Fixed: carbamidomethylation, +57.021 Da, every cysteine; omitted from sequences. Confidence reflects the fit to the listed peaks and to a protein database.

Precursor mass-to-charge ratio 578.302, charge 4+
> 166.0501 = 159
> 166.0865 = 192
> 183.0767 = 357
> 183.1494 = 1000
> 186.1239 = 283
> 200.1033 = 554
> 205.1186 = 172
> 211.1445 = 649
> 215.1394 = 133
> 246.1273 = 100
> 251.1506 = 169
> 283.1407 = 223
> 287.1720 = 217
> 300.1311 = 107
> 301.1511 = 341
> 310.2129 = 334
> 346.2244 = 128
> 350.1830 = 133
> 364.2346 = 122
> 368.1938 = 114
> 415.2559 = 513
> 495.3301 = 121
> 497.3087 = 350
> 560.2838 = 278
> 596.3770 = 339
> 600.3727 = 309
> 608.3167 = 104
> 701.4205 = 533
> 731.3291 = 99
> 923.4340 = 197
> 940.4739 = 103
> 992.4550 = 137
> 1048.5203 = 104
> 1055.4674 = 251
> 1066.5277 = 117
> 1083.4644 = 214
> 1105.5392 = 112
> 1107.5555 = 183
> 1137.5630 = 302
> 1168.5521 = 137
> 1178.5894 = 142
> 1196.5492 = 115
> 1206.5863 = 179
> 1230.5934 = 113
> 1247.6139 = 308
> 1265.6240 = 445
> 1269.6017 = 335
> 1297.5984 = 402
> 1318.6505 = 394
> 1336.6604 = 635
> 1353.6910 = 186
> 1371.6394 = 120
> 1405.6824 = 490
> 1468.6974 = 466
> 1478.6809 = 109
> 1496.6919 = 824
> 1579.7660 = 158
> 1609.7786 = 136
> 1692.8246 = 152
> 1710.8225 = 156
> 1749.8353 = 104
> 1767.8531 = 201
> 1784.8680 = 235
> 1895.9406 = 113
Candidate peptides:
  AQTIGHLDRDASACITGKPIVS (confidence 0.99)
Elemental formula: C97H164N30O33S
Calculated monoisotopic mass: 2309.1798 Da
Intensity explained: 60%
Protein match: Glutamate dehydrogenase (gdh-1, Q23621)
Position in protein: 219-240
Protein's organism: Caenorhabditis elegans
Precursor neutral mass: 2309.179 Da
Specificity: one end was not made by the enzyme
Identified fragments:
> 166.0501 = 159 unassigned
> 166.0865 = 192 unassigned
> 183.0767 = 357 b2-NH3
> 183.1494 = 1000 PI-CO internal
> 186.1239 = 283 GK internal
> 200.1033 = 554 b2
> 205.1186 = 172 y2
> 211.1445 = 649 PI internal
> 215.1394 = 133 TI internal
> 246.1273 = 100 unassigned
> 251.1506 = 169 HL internal
> 283.1407 = 223 b3-H2O
> 287.1720 = 217 TGK internal
> 300.1311 = 107 unassigned
> 301.1511 = 341 b3
> 310.2129 = 334 PIV internal
> 346.2244 = 128 unassigned
> 350.1830 = 133 unassigned
> 364.2346 = 122 unassigned
> 368.1938 = 114 unassigned
> 415.2559 = 513 y4
> 495.3301 = 121 unassigned
> 497.3087 = 350 unassigned
> 560.2838 = 278 unassigned
> 596.3770 = 339 unassigned
> 600.3727 = 309 y6
> 608.3167 = 104 b6
> 701.4205 = 533 y7
> 731.3291 = 99 unassigned
> 923.4340 = 197 unassigned
> 940.4739 = 103 y18-NH3(2+)
> 992.4550 = 137 unassigned
> 1048.5203 = 104 unassigned
> 1055.4674 = 251 unassigned
> 1066.5277 = 117 unassigned
> 1083.4644 = 214 unassigned
> 1105.5392 = 112 unassigned
> 1107.5555 = 183 b10
> 1137.5630 = 302 unassigned
> 1168.5521 = 137 unassigned
> 1178.5894 = 142 b11
> 1196.5492 = 115 unassigned
> 1206.5863 = 179 unassigned
> 1230.5934 = 113 unassigned
> 1247.6139 = 308 b12-H2O
> 1265.6240 = 445 b12
> 1269.6017 = 335 unassigned
> 1297.5984 = 402 unassigned
> 1318.6505 = 394 unassigned
> 1336.6604 = 635 b13
> 1353.6910 = 186 unassigned
> 1371.6394 = 120 unassigned
> 1405.6824 = 490 unassigned
> 1468.6974 = 466 a14
> 1478.6809 = 109 b14-H2O
> 1496.6919 = 824 b14
> 1579.7660 = 158 unassigned
> 1609.7786 = 136 b15
> 1692.8246 = 152 b16-H2O
> 1710.8225 = 156 b16
> 1749.8353 = 104 b17-H2O
> 1767.8531 = 201 b17
> 1784.8680 = 235 unassigned
> 1895.9406 = 113 b18

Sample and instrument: The sample was prepared from Caenorhabditis elegans. Sample details: strain: syp-4::ha(ie29); gfp::cosa-1(meIs8); genotype: HA-tagged SYP-4, GFP-tagged COSA-1; material: meiotic nuclei from germline; time: young adult (48 hours after L1); medium: peptone-enriched nematode growth medium with E. coli OP50; treatment: bait: anti-HA antibody (SYP-4::HA); extract: anti-HA immunoprecipitation, in-gel digestion. Proteolysis: chymotrypsin.